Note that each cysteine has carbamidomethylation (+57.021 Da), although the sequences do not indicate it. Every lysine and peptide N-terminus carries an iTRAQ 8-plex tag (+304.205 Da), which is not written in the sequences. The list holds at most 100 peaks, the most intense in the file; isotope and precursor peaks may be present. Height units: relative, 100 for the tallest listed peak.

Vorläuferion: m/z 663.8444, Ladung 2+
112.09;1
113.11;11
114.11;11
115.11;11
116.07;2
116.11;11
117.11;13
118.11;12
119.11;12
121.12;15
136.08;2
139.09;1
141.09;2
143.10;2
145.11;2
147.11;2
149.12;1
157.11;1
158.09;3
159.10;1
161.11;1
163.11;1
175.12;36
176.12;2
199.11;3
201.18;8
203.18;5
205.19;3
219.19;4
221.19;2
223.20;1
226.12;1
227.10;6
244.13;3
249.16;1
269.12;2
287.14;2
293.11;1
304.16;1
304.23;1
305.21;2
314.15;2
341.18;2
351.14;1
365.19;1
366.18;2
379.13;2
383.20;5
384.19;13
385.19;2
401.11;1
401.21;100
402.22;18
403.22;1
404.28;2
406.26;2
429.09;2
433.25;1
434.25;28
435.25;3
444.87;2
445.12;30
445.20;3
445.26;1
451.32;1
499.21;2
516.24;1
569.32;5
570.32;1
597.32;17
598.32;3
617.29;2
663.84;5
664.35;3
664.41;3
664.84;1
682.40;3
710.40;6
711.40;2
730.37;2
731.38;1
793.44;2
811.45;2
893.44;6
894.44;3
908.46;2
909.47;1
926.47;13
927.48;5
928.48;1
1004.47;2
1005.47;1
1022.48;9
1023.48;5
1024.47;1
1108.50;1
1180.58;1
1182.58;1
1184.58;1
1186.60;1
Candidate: EYITDPER [0.99]
Calculated monoisotopic mass: 1325.6770 Da
Backbone bonds with an ion: 7 of 7
Precursor neutral mass: 1325.674 Da
Stretches of unproven order: none
Labelled peaks: 175.12 (y1), 304.16 (y2), 401.21 (y3), 516.24 (y4), 617.29 (y5), 730.37 (y6), 893.44 (y7), 434.25 (b1), 597.32 (b2), 710.40 (b3), 811.45 (b4), 926.47 (b5), 157.11 (y1-H2O), 158.09 (y1-NH3), 287.14 (y2-NH3), 383.20 (y3-H2O), 384.19 (y3-NH3), 499.21 (y4-NH3), 793.44 (b4-H2O), 908.46 (b5-H2O), 406.26 (a1), 569.32 (a2), 682.40 (a3), 663.84 (parent(2+)), 199.11 (internal-PE-CO), 227.10 (internal-PE), 112.09 (Imm-R-NH3), 136.08 (Imm-Y), 305.21 (whole tag), 113.11 (reporter ion), 114.11 (reporter ion), 115.11 (reporter ion), 116.11 (reporter ion), 117.11 (reporter ion), 118.11 (reporter ion), 119.11 (reporter ion), 121.12 (reporter ion), 176.12 (y1 iso1), 385.19 (y3-NH3 iso1), 402.22 (y3 iso1), 403.22 (y3 iso2), 435.25 (b1 iso1), 570.32 (a2 iso1), 598.32 (b2 iso1), 664.35 (parent(2+) iso1), 664.84 (parent(2+) iso2), 711.40 (b3 iso1), 731.38 (y6 iso1), 894.44 (y7 iso1), 909.47 (b5-H2O iso1), 927.48 (b5 iso1), 928.48 (b5 iso2)

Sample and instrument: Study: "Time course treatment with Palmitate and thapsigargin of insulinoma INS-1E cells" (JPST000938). Source organism: Rattus rattus. Recorded for this sample: material: INS-1E insulinoma cells; strain: INS-1E. The protease used was trypsin. The fragmentation method was HCD, and the measurements were made on LTQ Orbitrap Velos.